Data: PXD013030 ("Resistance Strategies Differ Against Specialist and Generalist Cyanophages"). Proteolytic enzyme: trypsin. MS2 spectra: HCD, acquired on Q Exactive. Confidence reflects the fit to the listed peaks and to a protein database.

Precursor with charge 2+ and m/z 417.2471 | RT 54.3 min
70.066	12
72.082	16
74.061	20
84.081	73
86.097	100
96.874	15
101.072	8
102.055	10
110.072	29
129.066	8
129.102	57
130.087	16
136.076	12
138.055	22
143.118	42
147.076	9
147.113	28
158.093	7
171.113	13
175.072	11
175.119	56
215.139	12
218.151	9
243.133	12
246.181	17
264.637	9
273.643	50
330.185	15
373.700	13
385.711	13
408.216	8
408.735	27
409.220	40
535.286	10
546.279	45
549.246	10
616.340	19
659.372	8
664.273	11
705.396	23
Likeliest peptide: KGLGPYAK [98%]
Formula: C39H64N10O10
Mass error: -1.2 ppm
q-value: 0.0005
Precursor neutral mass: 832.480 Da
Residues the ladder does not order: G2-L3, G4-Y6
Fragment assignments:
m/z 70.07: immonium P
m/z 84.08: immonium K-NH3
m/z 86.10: immonium L/I
m/z 129.10: y1-H2O
m/z 130.09: y1-NH3
m/z 136.08: immonium Y
m/z 147.11: y1
m/z 218.15: y2
m/z 408.74: precursor-NH3(2+)
m/z 535.29: y5
m/z 616.34: b6
m/z 705.40: y7